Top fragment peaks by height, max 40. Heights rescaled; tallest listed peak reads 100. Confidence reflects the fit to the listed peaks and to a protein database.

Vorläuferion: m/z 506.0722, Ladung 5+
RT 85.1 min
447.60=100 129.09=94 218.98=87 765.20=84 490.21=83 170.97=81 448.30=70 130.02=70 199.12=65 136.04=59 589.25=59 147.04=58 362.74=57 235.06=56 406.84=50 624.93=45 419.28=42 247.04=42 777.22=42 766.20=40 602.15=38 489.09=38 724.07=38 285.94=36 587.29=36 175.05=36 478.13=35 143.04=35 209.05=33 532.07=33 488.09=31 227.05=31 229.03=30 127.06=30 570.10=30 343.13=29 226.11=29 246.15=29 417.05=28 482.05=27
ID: KAEEEHLGILGPQLHADVGDK(carb)VK (prob. 0.40); alternatively another sequence or form (prob. 0.60)
Observed mass: 2525.325 Da
Fragment matches: 147.04: y1, 229.03: y2-NH3, 246.15: y2, 362.74: b6²⁺, 417.05: y3, 419.28: b7²⁺, 532.07: y4, 570.10: b5-NH3, 587.29: b5, 589.25: y5

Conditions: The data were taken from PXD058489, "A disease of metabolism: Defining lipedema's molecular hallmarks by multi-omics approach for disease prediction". The sample derives from Homo sapiens. Experimental condition: run type: fraction series; material: subcutaneous adipose tissue; fraction: gel slice 1. Cleavage enzyme: trypsin. For these measurements the instrument was Orbitrap Fusion Lumos. Fragments were measured at unit resolution, so match them within 0.5 m/z.